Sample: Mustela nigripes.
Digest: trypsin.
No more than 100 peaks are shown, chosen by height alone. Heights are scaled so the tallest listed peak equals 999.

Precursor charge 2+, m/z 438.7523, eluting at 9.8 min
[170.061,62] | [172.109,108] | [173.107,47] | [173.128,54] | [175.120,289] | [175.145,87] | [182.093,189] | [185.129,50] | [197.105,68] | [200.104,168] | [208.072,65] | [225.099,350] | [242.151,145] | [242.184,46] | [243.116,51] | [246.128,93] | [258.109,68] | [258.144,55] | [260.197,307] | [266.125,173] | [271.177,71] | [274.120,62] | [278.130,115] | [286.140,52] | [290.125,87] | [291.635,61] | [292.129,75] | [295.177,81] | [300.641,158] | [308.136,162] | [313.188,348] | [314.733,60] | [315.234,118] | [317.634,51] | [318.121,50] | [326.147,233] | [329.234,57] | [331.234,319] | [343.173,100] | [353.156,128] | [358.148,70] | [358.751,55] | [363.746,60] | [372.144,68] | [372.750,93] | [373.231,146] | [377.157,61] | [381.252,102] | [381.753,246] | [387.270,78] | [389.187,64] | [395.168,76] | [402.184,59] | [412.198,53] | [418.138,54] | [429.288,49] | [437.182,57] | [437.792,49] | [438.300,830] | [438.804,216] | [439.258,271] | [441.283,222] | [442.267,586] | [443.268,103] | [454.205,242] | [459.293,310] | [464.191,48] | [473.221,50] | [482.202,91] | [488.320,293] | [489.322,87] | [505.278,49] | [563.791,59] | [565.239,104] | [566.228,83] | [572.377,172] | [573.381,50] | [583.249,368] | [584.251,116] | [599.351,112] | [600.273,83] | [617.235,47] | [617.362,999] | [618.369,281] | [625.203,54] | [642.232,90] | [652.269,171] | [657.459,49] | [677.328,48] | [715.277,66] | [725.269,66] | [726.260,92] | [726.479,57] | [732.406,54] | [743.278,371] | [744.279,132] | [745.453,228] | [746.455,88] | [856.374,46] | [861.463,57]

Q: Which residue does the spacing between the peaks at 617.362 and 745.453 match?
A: Observed 128.091, residue mass 128.095, matched to lysine (K).

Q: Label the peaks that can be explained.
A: [(175.120, "y1+"), (387.270, "y3+"), (488.320, "y4+"), (617.362, "y5+"), (745.453, "y6+"), (373.231, "y6++"), (389.187, "b3+"), (271.177, "y2-NH3+"), (599.351, "y5-H2O+"), (243.116, "b2-NH3+"), (489.322, "y4+ iso1"), (618.369, "y5+ iso1"), (746.455, "y6+ iso1")]

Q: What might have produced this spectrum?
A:
1. MKETVIR (prob. 99%)
Another precursor seems to contribute: TSHQEC[Carbamidomethyl]IQAIK (3+), giving y2+ 260.197, b3+ 326.147, y3+ 331.234, b4+ 454.205, y4+ 459.293, y5+ 572.377, b5+ 583.249, y6+ 732.406, b6+ 743.278